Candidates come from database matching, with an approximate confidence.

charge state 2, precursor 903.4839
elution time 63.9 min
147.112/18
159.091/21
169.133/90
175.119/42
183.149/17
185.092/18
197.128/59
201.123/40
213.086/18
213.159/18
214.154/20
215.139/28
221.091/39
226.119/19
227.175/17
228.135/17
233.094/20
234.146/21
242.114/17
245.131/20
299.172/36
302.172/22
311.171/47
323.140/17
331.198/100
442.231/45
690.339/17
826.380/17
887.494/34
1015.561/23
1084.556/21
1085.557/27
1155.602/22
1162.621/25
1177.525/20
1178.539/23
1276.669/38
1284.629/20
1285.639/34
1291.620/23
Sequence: YGLPVNFQAMLLQPSK [firm]
Mods: none | Formula: C84H132N20O22S | Theoretical neutral mass: 1804.9546 Da | Mass error: -0.7 ppm | Intensity explained: 33% | Bonds covered: 8 of 15 | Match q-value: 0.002 | Measured neutral mass: 1804.953 Da | Residues whose order the peaks leave open: Y1-G2, L3-V5, A9-Q13
Fragment matches: 147.112 = y1+ | 221.091 = b2+ | 234.146 = y2+ | 311.171 = internal-PVN | 331.198 = y3+ | 442.231 = y4-NH3+ | 887.494 = y8+ | 1015.561 = y9+ | 1162.621 = y10+ | 1276.669 = y11+

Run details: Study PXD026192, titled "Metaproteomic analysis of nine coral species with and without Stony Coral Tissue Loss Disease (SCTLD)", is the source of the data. Experimental condition: organism: Dichocoenia stokesii; material: coral nubbin (tissue with skeleton). Protein cleavage by trypsin. For these measurements the instrument was Orbitrap Fusion Lumos.